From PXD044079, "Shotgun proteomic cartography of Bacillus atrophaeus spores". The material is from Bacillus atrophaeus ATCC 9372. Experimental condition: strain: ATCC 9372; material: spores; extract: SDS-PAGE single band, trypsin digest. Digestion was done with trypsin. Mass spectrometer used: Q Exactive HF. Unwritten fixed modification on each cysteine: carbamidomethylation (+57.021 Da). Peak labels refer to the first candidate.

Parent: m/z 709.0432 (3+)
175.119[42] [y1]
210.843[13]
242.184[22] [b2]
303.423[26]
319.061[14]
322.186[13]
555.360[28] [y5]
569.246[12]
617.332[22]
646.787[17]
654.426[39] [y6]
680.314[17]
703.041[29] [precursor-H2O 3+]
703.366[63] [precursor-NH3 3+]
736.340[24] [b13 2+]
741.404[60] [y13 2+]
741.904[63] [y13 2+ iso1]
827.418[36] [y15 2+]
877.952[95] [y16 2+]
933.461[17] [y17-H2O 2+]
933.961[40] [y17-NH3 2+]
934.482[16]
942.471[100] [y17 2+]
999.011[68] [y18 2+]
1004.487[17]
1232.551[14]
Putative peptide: KLETGDGRSENHFVGPLIR
Estimated confidence: 90%
Formula: C92H149N29O29
Calculated monoisotopic mass: 2124.1076 Da
Protein match: Malonate-semialdehyde dehydrogenase (iolA, A0ABN3Z6U2)
Residues: 312-330